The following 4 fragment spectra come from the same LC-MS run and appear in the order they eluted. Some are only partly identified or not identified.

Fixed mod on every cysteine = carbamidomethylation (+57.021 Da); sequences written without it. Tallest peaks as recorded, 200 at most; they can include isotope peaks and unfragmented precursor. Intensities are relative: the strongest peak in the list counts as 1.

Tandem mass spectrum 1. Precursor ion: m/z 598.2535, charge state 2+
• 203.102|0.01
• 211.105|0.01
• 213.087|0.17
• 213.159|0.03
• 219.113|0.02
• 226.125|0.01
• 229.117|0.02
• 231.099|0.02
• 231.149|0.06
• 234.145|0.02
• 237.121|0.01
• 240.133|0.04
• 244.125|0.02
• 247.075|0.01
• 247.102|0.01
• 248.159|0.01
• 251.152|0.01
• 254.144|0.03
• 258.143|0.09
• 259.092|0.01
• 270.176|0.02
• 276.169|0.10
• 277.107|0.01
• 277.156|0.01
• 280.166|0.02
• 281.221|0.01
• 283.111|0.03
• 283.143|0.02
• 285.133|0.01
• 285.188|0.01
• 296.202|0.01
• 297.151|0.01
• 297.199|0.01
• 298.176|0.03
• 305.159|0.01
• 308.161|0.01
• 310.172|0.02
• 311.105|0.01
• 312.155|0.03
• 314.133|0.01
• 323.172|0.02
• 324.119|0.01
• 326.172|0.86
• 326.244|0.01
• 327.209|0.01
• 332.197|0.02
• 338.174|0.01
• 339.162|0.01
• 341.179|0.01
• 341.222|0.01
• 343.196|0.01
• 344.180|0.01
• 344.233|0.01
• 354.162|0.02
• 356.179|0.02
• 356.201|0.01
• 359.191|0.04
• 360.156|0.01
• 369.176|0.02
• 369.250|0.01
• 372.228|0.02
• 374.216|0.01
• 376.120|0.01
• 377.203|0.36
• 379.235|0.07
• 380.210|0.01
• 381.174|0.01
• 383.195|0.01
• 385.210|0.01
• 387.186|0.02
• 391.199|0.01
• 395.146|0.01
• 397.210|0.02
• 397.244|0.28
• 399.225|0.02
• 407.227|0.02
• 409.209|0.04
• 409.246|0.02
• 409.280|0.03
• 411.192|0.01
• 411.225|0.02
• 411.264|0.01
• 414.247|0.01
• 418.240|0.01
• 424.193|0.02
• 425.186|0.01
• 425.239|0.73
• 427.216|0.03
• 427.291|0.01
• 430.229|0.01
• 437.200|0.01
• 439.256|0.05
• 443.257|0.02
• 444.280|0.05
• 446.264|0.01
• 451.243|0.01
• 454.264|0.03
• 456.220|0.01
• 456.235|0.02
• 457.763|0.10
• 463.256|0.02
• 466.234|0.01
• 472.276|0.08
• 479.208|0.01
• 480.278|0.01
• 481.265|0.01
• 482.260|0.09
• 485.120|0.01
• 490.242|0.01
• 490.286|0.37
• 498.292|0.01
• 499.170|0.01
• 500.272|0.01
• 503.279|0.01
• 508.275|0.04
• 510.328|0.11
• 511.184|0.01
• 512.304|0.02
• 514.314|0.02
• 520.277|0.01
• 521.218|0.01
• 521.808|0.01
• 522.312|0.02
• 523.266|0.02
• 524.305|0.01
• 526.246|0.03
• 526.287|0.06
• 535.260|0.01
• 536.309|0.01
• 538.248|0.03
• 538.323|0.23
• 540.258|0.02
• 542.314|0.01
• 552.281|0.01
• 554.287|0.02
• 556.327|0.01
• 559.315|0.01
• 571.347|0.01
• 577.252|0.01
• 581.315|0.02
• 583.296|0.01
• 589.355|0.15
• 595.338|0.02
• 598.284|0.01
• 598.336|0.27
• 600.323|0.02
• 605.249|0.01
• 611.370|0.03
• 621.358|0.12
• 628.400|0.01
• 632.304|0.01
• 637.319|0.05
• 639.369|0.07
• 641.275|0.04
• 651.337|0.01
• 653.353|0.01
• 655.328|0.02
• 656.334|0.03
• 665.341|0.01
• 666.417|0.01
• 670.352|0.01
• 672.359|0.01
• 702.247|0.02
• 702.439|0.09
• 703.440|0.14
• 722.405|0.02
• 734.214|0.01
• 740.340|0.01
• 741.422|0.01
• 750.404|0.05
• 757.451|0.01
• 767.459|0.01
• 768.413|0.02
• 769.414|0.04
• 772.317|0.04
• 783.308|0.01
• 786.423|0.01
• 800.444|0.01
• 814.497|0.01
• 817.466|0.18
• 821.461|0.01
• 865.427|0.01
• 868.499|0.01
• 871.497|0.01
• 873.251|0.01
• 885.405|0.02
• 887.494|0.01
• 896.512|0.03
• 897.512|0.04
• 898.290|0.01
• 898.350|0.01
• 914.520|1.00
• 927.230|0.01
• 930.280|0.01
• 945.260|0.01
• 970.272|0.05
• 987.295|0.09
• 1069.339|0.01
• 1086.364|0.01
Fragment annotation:
234.145,y2
283.111,a2
311.105,b2
397.210,y3
424.193,b3
526.246,y4
641.275,y5
772.317,y6
885.405,y7
What it could be:
1. M[Oxidation]YIMDEYSK - 0.60
2. anything else - 0.40

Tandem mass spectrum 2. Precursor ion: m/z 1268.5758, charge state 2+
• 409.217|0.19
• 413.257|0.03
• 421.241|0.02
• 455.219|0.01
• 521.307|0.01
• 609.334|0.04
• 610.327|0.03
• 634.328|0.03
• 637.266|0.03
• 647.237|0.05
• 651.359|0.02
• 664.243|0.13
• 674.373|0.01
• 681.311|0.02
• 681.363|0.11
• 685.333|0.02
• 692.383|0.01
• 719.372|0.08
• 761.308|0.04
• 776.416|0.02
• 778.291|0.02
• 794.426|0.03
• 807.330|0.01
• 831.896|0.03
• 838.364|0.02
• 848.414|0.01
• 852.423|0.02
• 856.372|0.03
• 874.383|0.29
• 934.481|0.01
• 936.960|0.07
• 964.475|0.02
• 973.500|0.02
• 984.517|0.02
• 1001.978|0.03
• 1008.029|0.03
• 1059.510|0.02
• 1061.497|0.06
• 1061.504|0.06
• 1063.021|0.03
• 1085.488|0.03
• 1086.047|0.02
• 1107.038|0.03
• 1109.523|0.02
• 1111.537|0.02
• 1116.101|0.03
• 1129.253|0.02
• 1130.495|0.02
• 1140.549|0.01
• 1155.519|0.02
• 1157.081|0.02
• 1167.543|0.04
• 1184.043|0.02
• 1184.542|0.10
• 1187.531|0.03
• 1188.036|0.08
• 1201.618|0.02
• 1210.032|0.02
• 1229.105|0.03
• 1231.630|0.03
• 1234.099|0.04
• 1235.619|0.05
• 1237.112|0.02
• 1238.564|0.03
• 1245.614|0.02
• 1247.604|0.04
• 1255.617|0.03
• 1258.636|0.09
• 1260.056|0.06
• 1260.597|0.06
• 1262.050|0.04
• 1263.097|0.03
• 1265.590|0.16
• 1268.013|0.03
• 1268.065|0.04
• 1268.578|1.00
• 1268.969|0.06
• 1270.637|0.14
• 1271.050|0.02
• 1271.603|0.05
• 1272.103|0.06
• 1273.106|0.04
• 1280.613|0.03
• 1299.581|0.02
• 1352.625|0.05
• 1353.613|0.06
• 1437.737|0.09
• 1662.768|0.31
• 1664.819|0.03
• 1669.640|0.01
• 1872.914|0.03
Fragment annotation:
409.217,y3
521.307,PIPNV internal
609.334,y5
664.243,b5
761.308,b6
776.416,y7-H2O
794.426,y7
831.896,y15^2
856.372,b7-H2O
874.383,b7
936.960,y17^2
1085.488,b9
1109.523,y10
1167.543,b10-NH3
1184.542,b10
1238.564,y11
1260.056,prec-NH3^2
1268.578,prec^2
1352.625,y12
1662.768,y15
1872.914,y17
What it could be:
1. [Acetyl]-ETFDEPIPNVNEGEENASIAYR - 0.40
2. anything else - 0.60

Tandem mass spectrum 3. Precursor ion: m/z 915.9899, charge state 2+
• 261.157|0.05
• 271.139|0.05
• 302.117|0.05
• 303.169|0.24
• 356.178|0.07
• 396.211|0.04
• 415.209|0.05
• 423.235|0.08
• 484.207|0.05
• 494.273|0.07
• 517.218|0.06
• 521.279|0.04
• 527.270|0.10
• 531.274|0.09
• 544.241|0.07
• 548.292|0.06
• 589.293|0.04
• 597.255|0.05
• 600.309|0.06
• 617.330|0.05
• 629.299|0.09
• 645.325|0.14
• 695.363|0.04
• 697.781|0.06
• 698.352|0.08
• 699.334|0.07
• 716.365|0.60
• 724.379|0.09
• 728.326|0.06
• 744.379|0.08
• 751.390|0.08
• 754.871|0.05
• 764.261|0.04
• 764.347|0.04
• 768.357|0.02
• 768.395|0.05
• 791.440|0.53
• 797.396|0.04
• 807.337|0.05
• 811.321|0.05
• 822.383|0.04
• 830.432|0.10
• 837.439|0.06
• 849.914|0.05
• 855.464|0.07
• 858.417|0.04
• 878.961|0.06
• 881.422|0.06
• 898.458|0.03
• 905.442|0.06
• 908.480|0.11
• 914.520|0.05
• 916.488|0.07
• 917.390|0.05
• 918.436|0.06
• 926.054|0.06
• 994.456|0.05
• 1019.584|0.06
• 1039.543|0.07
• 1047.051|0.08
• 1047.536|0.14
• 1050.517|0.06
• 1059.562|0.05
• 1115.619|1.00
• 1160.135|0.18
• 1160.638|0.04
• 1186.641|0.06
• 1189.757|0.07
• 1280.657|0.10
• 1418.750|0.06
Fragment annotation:
261.157,FI internal
303.169,b2
423.235,y3
494.273,y4
531.274,b4
617.330,a5
645.325,b5
698.352,b6-H2O
699.334,b6-NH3
716.365,b6
791.440,y7
908.480,b8-H2O
1115.619,y10
1186.641,y11
What it could be:
1. [Acetyl]-LFIDNAPLNPSIATFR - 0.35
2. anything else - 0.65

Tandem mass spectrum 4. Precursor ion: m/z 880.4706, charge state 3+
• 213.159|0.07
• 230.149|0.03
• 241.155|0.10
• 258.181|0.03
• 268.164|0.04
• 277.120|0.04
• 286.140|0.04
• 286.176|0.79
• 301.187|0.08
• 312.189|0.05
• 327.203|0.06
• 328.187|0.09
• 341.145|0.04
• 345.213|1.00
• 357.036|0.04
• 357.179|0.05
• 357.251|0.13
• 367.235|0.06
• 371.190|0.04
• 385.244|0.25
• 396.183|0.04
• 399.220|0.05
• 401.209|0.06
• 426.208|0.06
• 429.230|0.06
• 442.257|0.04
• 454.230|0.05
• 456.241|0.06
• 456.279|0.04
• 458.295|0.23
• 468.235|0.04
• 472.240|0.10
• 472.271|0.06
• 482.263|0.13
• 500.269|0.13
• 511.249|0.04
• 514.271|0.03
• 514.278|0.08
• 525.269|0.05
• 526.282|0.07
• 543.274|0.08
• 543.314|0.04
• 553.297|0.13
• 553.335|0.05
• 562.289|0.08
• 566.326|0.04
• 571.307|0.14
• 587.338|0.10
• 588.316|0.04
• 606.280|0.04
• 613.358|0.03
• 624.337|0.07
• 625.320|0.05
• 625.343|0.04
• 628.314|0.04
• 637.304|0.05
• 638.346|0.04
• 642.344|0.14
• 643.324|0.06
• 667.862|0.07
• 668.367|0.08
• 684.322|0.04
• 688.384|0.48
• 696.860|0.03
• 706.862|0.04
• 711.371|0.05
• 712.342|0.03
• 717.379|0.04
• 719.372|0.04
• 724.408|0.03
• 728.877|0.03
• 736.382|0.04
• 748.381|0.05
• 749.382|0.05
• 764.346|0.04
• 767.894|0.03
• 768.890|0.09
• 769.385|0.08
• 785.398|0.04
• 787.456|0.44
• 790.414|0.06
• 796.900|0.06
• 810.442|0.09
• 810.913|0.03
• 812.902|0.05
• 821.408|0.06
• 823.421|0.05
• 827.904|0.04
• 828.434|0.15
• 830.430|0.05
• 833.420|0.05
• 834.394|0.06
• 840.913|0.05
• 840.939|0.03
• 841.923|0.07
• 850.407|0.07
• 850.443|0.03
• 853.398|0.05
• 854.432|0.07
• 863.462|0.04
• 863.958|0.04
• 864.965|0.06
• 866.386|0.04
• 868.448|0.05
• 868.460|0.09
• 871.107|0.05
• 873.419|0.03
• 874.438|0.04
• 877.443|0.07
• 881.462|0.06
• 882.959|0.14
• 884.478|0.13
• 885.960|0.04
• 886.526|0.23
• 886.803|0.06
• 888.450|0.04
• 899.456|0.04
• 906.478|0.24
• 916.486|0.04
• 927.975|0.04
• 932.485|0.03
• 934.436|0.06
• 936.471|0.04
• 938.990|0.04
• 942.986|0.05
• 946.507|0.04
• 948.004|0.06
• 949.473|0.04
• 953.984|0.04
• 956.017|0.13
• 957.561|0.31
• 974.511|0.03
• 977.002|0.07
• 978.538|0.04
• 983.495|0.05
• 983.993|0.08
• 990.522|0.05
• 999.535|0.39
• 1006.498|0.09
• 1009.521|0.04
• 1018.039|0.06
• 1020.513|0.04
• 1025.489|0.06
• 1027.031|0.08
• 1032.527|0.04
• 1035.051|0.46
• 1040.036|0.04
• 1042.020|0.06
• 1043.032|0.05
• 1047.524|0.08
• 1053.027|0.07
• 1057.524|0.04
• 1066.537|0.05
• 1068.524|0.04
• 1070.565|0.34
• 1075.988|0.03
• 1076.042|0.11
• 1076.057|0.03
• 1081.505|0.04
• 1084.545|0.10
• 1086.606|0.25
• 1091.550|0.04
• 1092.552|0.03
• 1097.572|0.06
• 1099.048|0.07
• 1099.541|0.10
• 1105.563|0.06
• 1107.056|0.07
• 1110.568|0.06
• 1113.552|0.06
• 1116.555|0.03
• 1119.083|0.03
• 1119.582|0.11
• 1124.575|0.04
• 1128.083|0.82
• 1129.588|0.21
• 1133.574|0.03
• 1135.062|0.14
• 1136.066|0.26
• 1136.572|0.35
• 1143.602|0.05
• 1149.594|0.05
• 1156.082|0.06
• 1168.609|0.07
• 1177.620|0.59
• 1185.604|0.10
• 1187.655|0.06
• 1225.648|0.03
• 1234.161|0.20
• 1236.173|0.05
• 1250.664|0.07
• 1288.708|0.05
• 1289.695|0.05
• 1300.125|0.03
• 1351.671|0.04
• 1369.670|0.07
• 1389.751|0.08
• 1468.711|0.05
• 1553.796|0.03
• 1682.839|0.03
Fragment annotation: no ion series assigned
What it could be: unknown

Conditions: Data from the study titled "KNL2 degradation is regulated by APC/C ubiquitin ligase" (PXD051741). The specimen is from Arabidopsis thaliana. GS-tagged KNL2 was affinity-purified on IgG magnetic beads from PSB-D cell extracts, separated by SDS-PAGE, and the gel lanes were sliced and digested in-gel with trypsin. Peptides were run on a C18 nanoLC coupled to a maXis plus UHR-QTOF with DDA and CID. Sample conditions: extract: IgG bead affinity purification, in-gel tryptic digest. The protein sample was treated with trypsin for digestion. The instrument in this experiment was maXis.